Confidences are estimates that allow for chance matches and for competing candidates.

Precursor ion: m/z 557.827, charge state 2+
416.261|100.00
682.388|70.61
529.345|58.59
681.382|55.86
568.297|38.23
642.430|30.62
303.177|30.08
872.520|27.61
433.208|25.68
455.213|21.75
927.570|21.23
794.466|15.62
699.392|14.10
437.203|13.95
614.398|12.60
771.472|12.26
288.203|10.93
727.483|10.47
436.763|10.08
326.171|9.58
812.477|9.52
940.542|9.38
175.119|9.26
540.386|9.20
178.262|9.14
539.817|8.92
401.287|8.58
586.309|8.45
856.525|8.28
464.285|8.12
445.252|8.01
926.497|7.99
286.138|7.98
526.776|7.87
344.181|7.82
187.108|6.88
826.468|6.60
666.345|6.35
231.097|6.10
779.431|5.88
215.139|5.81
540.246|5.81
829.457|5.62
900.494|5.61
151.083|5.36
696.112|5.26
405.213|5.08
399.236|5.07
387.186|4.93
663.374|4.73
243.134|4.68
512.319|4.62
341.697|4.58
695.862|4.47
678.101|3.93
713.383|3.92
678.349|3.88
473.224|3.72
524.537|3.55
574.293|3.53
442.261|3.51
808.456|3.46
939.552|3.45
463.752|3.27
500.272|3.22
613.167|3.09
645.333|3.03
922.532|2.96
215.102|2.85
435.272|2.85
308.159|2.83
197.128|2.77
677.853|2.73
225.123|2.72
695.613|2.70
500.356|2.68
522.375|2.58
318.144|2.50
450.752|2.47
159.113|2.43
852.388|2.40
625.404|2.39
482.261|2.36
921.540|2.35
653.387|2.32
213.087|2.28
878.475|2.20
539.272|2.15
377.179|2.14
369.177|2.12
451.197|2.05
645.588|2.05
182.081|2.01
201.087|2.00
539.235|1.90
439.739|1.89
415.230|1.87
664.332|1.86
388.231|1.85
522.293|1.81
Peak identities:
175.119 → y1 +R
303.177 → y2 +Q
416.261 → y3 +L
529.345 → y4 +I
642.430 → y5 +L
771.472 → y6 +E
872.520 → y7 +T
436.763 → y7 2+
243.134 → b2 +EI
344.181 → b3 +T
473.224 → b4 +E
586.309 → b5 +L
699.392 → b6 +I
812.477 → b7 +L
940.542 → b8 +Q
399.236 → y3-NH3
512.319 → y4-NH3
625.404 → y5-NH3
225.123 → b2-H2O
326.171 → b3-H2O
455.213 → b4-H2O
568.297 → b5-H2O
681.382 → b6-H2O
794.466 → b7-H2O
922.532 → b8-H2O
215.139 → a2
213.087 → int(TE-H2O)
231.097 → int(TE)
Likeliest peptide: EITELILQR (99%)
Source protein: Transmembrane protein with metallophosphoesterase domain (TMPPE, Q6ZT21)
Residues: 443-451
Measured neutral mass: 1113.639 Da
Order taken from the database: E1-I2
Likely co-fragmented peptide: SVAEINVLIR/2 at m/z 557.33, with b2 187.108, y2 288.203, b4 387.186, y3 401.287, b5 500.272, y4 500.356, y5 614.398, b7 713.383, y6 727.483, b8 826.468, y7 856.525, b9 939.552

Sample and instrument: Sample: Homo sapiens. Take into account that no protease digestion was applied to these peptides. The instrument was Orbitrap Fusion Lumos, and the fragmentation method was CID.